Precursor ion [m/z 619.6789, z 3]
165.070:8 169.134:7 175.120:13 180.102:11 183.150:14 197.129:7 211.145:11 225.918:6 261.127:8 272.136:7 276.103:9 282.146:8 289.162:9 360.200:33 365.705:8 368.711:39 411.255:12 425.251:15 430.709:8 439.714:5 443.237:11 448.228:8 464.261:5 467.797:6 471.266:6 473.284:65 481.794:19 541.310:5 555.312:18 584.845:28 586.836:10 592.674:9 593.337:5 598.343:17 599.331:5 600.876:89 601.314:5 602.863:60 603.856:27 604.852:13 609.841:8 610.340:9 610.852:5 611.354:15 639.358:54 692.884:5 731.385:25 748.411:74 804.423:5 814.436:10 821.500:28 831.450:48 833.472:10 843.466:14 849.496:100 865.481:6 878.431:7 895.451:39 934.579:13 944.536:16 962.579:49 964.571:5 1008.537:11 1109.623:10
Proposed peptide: GATGRPVPLLM(+15.99)QFLANR, 0.99
PTMs: oxidation on M11; Chemical formula: C82H137N25O22S; Theoretical neutral mass: 1856.0091 Da; Error: +3.1 ppm; Matched intensity: 66%; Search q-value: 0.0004; Neutral mass: 1856.015 Da; Residues the ladder does not order: G1-R5, P6-V7, Q12-F13
Marked peaks: 169.134: int. PV-CO; 175.120: y1; 183.150: int. PL-CO; 197.129: int. PV; 211.145: int. PL; 261.127: int. LM(+15.99); 272.136: y2-NH3; 276.103: int. M(+15.99)Q; 289.162: y2; 360.200: y3; 368.711: b8++; 425.251: b9++; 439.714: y7-NH3++; 443.237: b5; 448.228: y7++; 471.266: int. PLLM(+15.99); 473.284: y4; 481.794: b10++; 555.312: b11++; 598.343: precursor-CH4SO+++; 609.841: y10++; 610.340: b12-H2O++; 639.358: b7; 692.884: b13++; 731.385: y6-NH3; 748.411: y6; 821.500: a9; 831.450: y7-CH4SO; 849.496: b9; 878.431: y7-NH3; 895.451: y7; 944.536: y8-CH4SO; 962.579: b10; 1008.537: y8; 1109.623: b11

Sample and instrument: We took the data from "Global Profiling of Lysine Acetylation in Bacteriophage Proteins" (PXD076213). Digestion enzyme: trypsin. Note that the data were acquired on Q Exactive HF with HCD fragmentation.